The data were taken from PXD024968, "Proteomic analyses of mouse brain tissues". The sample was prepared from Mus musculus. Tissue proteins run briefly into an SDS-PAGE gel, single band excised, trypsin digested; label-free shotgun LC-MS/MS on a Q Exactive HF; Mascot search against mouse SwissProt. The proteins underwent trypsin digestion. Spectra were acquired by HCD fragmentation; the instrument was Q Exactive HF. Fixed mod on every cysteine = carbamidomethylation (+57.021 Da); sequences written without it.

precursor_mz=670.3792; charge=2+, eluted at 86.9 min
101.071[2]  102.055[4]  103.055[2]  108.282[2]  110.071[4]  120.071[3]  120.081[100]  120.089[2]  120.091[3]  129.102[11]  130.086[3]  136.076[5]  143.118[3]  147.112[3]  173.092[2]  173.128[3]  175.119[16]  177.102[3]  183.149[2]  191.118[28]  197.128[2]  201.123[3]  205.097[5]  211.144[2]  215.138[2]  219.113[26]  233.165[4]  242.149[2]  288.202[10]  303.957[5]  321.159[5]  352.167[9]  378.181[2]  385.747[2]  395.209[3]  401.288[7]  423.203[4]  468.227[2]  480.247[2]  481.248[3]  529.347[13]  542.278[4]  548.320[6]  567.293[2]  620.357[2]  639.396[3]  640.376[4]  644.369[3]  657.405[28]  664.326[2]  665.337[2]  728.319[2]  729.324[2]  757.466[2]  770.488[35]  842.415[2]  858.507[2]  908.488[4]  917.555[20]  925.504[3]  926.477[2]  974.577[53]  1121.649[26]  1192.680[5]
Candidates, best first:
  FAFGFLQQLLR [99%]
Modifications: none
Mass error: -0.7 ppm
Cleavages seen: 10 of 10
Neutral mass: 1338.744 Da
Order not shown by the fragments: none
Fragment ions: 175.119 -> y1 +R; 288.202 -> y2 +L; 401.288 -> y3 +L; 529.347 -> y4 +Q; 657.405 -> y5 +Q; 770.488 -> y6 +L; 385.747 -> y6^2; 917.555 -> y7 +F; 974.577 -> y8 +G; 1121.649 -> y9 +F; 1192.680 -> y10 +A; 219.113 -> b2 +FA; 423.203 -> b4 +FG; 640.376 -> y5-NH3; 665.337 -> b6-H2O; 191.118 -> a2; 395.209 -> a4; 177.102 -> FG-CO internal; 205.097 -> FG internal; 242.149 -> LQ internal; 352.167 -> FGF internal; 101.071 -> Imm-Q; 120.081 -> Imm-F